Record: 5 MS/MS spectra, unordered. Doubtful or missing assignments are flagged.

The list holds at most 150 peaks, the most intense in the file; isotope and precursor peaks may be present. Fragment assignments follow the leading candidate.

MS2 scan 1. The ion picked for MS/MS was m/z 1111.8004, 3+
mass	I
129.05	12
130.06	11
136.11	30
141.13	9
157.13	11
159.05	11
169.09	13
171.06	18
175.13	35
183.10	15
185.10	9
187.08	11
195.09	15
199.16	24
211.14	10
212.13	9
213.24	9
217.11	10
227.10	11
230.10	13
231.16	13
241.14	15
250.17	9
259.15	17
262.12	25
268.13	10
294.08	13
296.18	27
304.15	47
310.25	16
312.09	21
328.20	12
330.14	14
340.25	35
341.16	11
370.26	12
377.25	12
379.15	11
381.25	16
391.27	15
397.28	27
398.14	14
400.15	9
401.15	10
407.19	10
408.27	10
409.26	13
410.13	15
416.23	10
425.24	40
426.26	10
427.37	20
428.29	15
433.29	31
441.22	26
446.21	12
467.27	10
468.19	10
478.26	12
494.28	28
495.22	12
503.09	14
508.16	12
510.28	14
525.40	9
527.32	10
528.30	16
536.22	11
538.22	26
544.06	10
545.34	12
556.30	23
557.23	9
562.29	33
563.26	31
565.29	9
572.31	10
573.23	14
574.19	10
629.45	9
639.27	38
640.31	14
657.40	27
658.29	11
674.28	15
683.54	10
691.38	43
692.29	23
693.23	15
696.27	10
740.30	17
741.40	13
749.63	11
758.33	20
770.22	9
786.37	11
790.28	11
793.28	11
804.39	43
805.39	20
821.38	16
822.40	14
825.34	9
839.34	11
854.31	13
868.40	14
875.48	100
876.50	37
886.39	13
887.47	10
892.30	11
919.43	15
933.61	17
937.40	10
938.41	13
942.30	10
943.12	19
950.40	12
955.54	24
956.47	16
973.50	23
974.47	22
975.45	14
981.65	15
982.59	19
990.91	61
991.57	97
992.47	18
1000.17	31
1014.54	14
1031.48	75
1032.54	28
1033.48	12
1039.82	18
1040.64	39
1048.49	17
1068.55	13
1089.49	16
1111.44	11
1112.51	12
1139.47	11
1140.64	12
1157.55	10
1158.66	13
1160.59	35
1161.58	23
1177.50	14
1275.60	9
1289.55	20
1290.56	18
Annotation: y1 175.13 | y2 304.15 | y3 433.29 | y4 562.29 | y5 691.38 | y6 804.39 | y7 875.48 | y9 1031.48 | y10 1160.59 | y11 1289.55 | y17(2+) 1040.64 | b2 199.16 | b4 441.22 | b5 528.30 | b6 657.40 | b7 758.33 | b8 886.39 | b9 973.50 | b11 1157.55 | y3-17 416.23 | y5-17 674.28 | y6-18 786.37 | b5-18 510.28 | b10-18 1068.55 | y17-98(2+) or y16(2+) 991.57 | b6 iso1 658.29 | y5 iso1 692.29 | y6 iso1 805.39 | y7 iso1 876.50 | y9 iso1 1032.54 | y10 iso1 1161.58 | y11 iso1 1290.56
Top hit: TPLESETQSIAPPTES(ph)S(ph)EEEGVALEEEER [weak, 45%]; TPLESETQSIAPPT(ph)ES(ph)SEEEGVALEEEER [very weak, 20%]; TPLESETQSIAPPT(ph)ESS(ph)EEEGVALEEEER [very weak, 20%]

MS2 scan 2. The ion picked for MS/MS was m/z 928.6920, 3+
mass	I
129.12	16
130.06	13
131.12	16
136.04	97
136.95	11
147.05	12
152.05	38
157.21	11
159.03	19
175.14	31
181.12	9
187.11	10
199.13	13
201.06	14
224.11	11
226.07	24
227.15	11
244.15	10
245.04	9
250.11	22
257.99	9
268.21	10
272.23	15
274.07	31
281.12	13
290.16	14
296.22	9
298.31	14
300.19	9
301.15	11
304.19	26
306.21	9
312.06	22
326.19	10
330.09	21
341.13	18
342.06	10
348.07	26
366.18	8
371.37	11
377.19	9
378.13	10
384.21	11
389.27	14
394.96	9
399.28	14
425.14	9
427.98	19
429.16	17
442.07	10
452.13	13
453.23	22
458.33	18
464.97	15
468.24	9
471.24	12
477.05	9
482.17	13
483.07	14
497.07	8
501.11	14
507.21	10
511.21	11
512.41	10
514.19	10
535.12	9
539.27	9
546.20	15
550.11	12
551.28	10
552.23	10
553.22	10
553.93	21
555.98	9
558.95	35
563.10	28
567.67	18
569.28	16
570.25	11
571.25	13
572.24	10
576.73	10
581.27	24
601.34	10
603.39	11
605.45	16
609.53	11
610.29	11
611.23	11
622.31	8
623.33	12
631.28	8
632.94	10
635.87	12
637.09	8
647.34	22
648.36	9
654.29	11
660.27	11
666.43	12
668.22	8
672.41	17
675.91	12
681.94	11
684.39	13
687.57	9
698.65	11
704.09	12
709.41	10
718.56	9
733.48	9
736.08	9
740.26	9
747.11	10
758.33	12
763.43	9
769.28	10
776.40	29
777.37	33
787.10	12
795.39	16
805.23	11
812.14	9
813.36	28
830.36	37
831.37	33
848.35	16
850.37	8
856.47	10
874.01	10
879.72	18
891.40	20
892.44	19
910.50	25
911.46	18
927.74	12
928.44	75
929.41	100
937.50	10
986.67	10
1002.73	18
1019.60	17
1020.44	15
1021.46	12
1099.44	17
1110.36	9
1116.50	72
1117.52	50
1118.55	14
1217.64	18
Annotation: none
Top hit: not identified

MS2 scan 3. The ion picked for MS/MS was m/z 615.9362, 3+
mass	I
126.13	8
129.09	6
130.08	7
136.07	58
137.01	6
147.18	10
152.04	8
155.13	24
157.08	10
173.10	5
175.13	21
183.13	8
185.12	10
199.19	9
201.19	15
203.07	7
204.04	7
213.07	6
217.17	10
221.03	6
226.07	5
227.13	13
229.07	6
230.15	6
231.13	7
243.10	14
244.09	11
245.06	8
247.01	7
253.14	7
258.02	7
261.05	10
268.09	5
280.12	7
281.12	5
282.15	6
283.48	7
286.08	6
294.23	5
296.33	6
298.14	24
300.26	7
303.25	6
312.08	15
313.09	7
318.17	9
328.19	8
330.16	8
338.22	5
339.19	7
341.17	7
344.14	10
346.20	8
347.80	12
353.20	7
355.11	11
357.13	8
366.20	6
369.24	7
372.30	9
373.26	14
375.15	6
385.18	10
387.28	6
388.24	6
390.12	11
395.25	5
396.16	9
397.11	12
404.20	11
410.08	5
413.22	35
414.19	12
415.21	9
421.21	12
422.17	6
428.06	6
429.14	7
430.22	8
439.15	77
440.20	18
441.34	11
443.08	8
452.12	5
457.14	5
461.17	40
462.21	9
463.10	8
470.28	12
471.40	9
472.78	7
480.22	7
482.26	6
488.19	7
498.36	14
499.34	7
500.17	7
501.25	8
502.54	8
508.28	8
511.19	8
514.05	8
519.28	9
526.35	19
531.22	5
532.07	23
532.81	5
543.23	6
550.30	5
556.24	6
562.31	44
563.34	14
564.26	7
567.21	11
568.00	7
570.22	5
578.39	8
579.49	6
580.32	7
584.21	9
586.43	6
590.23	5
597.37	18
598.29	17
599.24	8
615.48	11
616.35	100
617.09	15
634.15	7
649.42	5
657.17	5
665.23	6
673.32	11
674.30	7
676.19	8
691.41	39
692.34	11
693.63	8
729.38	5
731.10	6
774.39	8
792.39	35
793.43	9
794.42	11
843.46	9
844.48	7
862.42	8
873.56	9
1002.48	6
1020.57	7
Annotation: y1 175.13 | y2 303.25 | y3 404.20 | y4 461.17 | y5 562.31 | y6 691.41 | y7 792.39 | y9 1020.57 | b3 396.16 | b4 511.19 | b10(2+) 578.39 | y1-18 157.08 | y9-18 1002.48 | b2-98 183.13 | b3-98 298.14 | b4-98 413.22 | a2 253.14 | y7-18 or y14-18(2+) 774.39 | b4-98 iso1 414.19 | y4 iso1 462.21 | y5 iso1 563.34 | y6 iso1 692.34 | y7 iso1 793.43
Top hit: S(ph)LDDIAMDLTETGTQR [strong, 95%]

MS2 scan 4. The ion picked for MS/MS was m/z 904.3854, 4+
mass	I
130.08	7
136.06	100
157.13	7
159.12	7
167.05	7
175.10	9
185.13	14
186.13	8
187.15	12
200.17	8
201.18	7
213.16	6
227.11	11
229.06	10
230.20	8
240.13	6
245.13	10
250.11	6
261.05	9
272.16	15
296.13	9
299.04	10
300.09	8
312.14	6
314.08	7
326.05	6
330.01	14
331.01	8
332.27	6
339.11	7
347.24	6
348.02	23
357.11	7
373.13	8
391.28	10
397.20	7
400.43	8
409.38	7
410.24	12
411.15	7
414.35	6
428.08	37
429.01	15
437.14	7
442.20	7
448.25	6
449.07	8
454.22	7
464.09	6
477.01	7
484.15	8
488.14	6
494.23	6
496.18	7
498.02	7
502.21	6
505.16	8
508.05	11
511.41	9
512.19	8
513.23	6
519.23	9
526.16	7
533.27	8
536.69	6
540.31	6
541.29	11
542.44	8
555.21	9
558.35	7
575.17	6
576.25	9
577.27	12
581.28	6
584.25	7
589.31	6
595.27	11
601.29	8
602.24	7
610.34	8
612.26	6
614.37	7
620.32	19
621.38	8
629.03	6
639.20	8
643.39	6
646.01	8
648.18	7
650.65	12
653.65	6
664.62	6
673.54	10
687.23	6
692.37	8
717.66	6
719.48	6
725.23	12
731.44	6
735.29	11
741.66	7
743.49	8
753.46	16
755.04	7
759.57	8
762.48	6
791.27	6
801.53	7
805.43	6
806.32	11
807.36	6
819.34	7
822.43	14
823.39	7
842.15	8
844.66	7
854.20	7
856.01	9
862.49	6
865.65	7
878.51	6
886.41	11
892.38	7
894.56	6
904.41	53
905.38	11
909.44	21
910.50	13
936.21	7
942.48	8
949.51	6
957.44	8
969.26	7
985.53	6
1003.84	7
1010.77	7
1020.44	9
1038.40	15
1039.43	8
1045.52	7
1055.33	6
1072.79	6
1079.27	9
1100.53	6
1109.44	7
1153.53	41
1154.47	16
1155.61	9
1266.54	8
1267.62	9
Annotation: none
Top hit: no peptide assigned

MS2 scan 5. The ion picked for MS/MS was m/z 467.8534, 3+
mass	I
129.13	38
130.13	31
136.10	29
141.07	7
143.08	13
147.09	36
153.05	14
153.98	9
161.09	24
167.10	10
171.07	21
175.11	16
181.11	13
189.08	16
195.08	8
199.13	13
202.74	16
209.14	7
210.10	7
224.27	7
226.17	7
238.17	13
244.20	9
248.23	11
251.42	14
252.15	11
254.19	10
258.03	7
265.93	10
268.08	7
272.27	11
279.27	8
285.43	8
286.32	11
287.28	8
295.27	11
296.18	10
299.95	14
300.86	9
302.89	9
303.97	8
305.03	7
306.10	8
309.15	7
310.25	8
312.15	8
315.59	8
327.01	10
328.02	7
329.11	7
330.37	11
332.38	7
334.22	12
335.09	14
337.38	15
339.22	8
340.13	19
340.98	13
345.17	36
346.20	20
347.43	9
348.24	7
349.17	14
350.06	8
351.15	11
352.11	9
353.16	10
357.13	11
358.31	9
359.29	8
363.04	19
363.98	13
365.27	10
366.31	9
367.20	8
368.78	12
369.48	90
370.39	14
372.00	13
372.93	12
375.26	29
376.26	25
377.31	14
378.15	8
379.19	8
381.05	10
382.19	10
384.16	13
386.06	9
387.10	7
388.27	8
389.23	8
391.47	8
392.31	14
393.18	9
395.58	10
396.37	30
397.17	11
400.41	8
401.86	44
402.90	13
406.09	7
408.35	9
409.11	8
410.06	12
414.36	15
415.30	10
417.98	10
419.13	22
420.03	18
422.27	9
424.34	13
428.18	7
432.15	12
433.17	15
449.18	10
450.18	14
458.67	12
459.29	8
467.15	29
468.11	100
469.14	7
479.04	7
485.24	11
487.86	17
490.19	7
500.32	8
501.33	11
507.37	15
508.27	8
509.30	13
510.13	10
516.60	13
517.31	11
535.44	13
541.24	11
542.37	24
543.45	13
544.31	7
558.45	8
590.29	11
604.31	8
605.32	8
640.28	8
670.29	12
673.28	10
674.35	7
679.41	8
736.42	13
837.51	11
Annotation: y1 147.09 | y2 248.23 | y3 345.17 | y6 640.28 | b2 189.08 | y1-18 129.13 | y5-98 485.24
Top hit: TST(ph)PTGHGAS(ph)PTK [weak, 45%]; TS(ph)TPTGHGAS(ph)PTK [very weak, 25%]; T(ph)STPTGHGAS(ph)PTK [very weak, 10%]; TST(ph)PT(ph)GHGASPTK [very weak, 5%]

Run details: Origin (species): Mus musculus. The mass spectrometer was Orbitrap Fusion Lumos. Fragment masses are of low resolution, good to about 0.5 m/z.